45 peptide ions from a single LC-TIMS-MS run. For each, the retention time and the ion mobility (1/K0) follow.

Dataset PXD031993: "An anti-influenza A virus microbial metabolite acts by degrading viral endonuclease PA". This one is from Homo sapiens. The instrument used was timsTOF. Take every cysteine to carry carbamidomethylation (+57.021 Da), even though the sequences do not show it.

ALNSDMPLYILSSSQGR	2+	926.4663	70.7	1.145
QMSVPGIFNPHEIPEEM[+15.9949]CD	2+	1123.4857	63.8	1.224
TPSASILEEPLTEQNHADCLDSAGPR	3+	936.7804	50.6	1.007
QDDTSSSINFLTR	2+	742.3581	46.0	0.999
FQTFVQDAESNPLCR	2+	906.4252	53.1	1.107
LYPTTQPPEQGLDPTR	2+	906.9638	36.6	1.118
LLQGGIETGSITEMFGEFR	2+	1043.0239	82.2	1.188
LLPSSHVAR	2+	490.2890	10.9	0.879
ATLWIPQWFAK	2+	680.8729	82.1	0.979
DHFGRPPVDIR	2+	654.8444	24.1	0.964
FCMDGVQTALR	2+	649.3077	46.2	0.947
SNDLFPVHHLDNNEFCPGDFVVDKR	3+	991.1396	57.5	1.049
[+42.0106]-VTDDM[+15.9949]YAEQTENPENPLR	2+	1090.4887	24.0	1.194
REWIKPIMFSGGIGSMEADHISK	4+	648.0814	54.3	0.980
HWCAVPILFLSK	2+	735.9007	72.4	1.027
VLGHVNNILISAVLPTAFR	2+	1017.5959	79.7	1.257
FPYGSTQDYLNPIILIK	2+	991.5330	83.1	1.191
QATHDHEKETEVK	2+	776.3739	0.0	1.059
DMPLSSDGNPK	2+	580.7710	19.1	0.899
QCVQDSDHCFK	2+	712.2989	8.3	0.990
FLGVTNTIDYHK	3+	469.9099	39.3	0.771
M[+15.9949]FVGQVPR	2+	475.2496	22.4	0.835
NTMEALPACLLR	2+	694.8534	59.9	0.979
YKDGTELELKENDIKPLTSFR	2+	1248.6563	44.7	1.315
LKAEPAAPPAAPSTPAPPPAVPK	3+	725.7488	34.2	1.027
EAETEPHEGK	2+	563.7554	6.5	0.897
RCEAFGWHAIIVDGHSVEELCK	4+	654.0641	51.2	0.927
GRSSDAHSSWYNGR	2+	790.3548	24.8	1.034
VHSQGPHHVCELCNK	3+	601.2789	7.2	0.835
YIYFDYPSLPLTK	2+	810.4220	76.2	1.068
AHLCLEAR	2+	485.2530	13.9	0.857
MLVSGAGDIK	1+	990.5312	27.0	1.200
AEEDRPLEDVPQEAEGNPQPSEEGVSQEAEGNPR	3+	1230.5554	34.9	1.115
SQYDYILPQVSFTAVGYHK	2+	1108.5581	68.9	1.273
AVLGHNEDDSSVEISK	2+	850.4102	19.5	1.114
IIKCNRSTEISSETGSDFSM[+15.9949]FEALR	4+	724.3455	48.4	0.958
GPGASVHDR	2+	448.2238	6.4	0.805
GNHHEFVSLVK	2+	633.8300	19.3	0.972
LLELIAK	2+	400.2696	46.4	0.784
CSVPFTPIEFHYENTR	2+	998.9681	56.8	1.172
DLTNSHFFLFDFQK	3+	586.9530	78.8	0.831
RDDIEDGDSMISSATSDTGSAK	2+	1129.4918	31.4	1.212
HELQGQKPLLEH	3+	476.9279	12.7	0.849
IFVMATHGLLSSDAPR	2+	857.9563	51.4	1.188
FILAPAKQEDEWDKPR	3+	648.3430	37.2	0.953